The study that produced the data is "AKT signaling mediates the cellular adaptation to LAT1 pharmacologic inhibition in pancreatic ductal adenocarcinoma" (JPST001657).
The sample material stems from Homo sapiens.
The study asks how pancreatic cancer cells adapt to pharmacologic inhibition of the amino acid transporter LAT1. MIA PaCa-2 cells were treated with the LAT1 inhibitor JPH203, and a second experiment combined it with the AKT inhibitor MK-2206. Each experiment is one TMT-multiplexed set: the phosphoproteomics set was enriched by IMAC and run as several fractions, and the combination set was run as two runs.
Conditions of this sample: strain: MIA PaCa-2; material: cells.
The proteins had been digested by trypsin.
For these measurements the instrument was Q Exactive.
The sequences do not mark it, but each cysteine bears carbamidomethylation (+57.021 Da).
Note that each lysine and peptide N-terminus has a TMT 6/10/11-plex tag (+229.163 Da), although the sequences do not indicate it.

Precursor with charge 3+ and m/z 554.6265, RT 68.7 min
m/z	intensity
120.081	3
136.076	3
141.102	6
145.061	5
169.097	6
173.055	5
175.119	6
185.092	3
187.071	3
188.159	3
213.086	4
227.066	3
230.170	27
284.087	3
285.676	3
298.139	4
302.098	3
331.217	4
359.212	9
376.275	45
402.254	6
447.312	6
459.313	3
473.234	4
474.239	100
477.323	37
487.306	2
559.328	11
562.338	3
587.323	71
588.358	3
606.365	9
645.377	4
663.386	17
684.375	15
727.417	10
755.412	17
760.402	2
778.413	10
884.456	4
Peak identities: 376.275 is y1 | 477.323 is y2 | 606.365 is y3 | 663.386 is y4 | 778.413 is y5 | 359.212 is b1 | 474.239 is b2 | 587.323 is b3 | 684.375 is b4 | 755.412 is b5 | 884.456 is b6 | 459.313 is y2-H2O | 588.358 is y3-H2O | 645.377 is y4-H2O | 760.402 is y5-H2O | 331.217 is a1 | 559.328 is a3 | 727.417 is a5 | 141.102 is int PA-CO | 145.061 is int N(+0.98)G-CO | 169.097 is int PA | 173.055 is int N(+0.98)G | 187.071 is int GE | 284.087 is int EN(+0.98)G-H2O | 298.139 is int PAE | 302.098 is int EN(+0.98)G | 230.170 is cleaved tag
Sequences that fit:
#1 EDLPAEN(+0.98)GETK, probability 99%
Cleavages seen: 10 of 10 | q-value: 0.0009 | Species: Homo sapiens | Order taken from the database: none